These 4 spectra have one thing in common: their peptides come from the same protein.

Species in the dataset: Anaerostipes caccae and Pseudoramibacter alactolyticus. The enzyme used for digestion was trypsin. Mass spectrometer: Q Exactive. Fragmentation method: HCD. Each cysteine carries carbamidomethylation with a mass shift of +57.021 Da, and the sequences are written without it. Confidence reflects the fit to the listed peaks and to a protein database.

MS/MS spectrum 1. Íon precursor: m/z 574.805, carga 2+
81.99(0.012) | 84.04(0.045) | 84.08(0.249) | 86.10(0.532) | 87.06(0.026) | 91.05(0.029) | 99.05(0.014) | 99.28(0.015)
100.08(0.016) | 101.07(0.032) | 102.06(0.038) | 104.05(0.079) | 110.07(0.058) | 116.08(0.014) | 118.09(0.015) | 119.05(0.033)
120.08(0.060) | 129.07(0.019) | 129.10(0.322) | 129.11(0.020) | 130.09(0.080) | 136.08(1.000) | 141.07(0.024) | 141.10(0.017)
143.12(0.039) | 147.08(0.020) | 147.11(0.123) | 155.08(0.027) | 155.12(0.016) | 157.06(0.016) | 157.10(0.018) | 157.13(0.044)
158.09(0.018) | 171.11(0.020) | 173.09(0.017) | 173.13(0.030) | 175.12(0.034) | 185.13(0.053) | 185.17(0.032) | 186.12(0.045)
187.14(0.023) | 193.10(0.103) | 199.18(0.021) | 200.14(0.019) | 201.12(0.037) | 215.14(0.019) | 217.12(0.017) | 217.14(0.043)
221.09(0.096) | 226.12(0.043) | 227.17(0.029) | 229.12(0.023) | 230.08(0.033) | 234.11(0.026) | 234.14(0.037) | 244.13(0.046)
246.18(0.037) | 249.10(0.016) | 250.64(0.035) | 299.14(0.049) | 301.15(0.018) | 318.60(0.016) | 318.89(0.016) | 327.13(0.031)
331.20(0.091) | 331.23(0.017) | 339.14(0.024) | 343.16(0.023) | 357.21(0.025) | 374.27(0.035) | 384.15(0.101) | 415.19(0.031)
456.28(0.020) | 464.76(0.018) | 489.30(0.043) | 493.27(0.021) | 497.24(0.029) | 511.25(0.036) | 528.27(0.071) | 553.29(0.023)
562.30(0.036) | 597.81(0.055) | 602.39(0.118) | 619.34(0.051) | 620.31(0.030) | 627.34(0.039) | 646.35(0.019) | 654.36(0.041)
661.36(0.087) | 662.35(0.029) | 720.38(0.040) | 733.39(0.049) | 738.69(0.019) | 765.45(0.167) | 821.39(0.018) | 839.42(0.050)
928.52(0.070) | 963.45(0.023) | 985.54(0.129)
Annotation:
y1: 147.11
y2: 246.18
y3: 374.27
y4: 489.30
y5: 602.39
y6: 765.45
y7: 928.52
y7^2+: 464.76
y8: 985.54
y8^2+: 493.27
b2: 221.09
b3: 384.15
y1-H2O: 129.10
y1-NH3: 130.09
a2: 193.10
internal LD-CO: 201.12
internal LD: 229.12
internal DK: 244.13
internal YY-CO: 299.14
internal YY: 327.13
internal LDK: 357.21
internal LDKV: 456.28
internal GYYL: 497.24
immonium K-NH3: 84.08
immonium L/I: 86.10
immonium Y: 136.08
Sequence: YGYYLDKVK
Probability: 0.99
Also possible: none

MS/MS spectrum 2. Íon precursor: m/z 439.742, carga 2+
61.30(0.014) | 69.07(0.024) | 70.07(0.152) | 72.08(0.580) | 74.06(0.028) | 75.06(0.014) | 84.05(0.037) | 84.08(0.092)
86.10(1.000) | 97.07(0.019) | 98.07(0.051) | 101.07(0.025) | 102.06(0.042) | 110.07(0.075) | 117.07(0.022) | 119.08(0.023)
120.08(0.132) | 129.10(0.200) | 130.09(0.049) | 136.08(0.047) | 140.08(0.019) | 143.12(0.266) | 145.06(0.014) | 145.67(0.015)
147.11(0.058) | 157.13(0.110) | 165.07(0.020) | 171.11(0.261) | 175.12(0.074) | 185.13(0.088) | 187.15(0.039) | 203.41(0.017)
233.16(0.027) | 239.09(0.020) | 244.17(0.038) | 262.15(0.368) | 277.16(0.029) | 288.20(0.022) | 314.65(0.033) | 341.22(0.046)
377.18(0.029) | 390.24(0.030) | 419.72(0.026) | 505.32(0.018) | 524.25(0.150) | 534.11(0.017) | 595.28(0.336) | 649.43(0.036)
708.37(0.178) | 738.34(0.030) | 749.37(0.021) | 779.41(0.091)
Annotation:
y1: 175.12
y2: 262.15
y3: 377.18
y4: 524.25
y5: 595.28
y6: 708.37
y7: 779.41
b2: 171.11
a2: 143.12
internal AI-CO: 157.13
internal AI: 185.13
immonium V: 72.08
immonium L/I: 86.10
immonium F: 120.08
Sequence: VAIAFDSR
Probability: 0.99
Also possible: none

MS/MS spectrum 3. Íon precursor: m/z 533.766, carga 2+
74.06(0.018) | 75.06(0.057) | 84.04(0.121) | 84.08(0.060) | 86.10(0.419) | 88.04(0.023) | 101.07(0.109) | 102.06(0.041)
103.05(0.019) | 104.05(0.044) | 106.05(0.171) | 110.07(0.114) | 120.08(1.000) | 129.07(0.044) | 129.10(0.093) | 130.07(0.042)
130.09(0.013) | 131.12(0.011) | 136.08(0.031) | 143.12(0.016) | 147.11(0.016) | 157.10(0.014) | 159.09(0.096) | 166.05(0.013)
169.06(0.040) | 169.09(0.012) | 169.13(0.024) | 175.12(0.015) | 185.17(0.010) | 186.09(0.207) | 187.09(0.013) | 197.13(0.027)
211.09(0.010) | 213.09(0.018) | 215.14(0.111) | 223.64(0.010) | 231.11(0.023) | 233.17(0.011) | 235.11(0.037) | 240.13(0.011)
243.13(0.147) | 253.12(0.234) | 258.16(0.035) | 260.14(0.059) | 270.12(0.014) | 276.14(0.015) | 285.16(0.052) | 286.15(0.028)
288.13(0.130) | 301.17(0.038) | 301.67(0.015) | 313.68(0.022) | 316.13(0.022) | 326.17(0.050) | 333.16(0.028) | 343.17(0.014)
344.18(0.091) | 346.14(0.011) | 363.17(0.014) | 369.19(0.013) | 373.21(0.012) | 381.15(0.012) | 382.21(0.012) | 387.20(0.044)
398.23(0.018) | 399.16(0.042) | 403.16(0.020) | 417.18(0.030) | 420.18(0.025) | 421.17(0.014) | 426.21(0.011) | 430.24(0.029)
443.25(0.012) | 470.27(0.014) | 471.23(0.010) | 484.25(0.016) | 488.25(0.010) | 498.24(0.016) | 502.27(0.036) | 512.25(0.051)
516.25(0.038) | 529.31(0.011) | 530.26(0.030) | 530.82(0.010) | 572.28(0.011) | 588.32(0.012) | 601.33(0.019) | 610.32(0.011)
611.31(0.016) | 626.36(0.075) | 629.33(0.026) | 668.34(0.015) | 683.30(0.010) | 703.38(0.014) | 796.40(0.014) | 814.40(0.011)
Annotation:
y1: 106.05
y2: 253.12
b2: 243.13
b3: 344.18
b4: 530.26
b5: 629.33
b7: 814.40
y1-H2O: 88.04
y2-H2O: 235.11
y3-H2O: 363.17
y4-H2O: 420.18
y4-NH3: 421.17
b3-H2O: 326.17
b4-H2O: 512.25
b5-H2O: 611.31
b6-H2O: 668.34
b7-H2O: 796.40
a2: 215.14
a4: 502.27
a5: 601.33
internal VG-CO: 129.10
internal VG: 157.10
internal GQ: 186.09
internal WV-CO: 258.16
internal TW-CO: 260.14
internal TW-H2O: 270.12
internal QF: 276.14
internal VGQ: 285.16
internal WV: 286.15
internal TW: 288.13
internal GQF: 333.16
internal WVG: 343.17
internal TWV: 387.20
internal ETW-H2O: 399.16
internal ETW: 417.18
internal ETWV: 516.25
immonium T: 74.06
immonium E-H2O: 84.04
immonium L/I: 86.10
immonium Q: 101.07
immonium E: 102.06
immonium F: 120.08
immonium W: 159.09
Sequence: IETWVGQFS
Probability: 0.99
Also possible: none

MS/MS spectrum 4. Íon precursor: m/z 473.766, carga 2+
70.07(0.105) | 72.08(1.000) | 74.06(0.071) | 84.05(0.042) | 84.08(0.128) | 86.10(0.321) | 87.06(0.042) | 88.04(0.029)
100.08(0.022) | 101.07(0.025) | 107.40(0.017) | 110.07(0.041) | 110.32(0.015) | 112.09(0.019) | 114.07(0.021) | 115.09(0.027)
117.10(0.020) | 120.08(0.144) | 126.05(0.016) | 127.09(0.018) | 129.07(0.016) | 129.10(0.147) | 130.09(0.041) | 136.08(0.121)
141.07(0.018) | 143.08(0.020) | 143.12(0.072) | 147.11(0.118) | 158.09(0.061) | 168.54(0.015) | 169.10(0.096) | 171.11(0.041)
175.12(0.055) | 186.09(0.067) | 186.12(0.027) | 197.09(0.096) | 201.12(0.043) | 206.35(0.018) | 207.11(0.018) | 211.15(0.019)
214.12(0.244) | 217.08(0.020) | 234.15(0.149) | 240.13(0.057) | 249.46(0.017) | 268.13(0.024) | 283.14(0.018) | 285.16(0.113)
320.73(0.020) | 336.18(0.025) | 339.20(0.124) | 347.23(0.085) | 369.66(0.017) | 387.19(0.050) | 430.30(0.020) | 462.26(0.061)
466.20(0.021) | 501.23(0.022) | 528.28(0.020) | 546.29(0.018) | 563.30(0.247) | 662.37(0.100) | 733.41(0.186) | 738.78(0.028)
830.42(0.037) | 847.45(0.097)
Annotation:
y1: 147.11
y2: 234.15
y3: 347.23
y4: 462.26
y5: 563.30
y6: 662.37
y7: 733.41
y8: 847.45
b2: 214.12
b3: 285.16
y1-H2O: 129.10
y1-NH3: 130.09
y8-NH3: 830.42
b2-NH3: 197.09
b3-NH3: 268.13
a2: 186.12
internal AV-CO: 143.12
internal NA-CO: 158.09
internal AV: 171.11
internal NA: 186.09
internal VT: 201.12
internal TD: 217.08
internal AVTD: 387.19
immonium V: 72.08
immonium T: 74.06
immonium K-NH3: 84.08
immonium L/I: 86.10
immonium N: 87.06
immonium D: 88.04
Sequence: VNAVTDISK
Probability: 0.99
Also possible: none

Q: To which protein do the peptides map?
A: Phosphoglucomutase (ANACAC_02851, B0MH89, Anaerostipes caccae).

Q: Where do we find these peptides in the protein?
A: VAIAFDSR (86-93), VNAVTDISK (175-183), YGYYLDKVK (453-461), IETWVGQFS (566-574).

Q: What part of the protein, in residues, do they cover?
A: The sequence coverage is 35 of 574 residues, equal to 6%.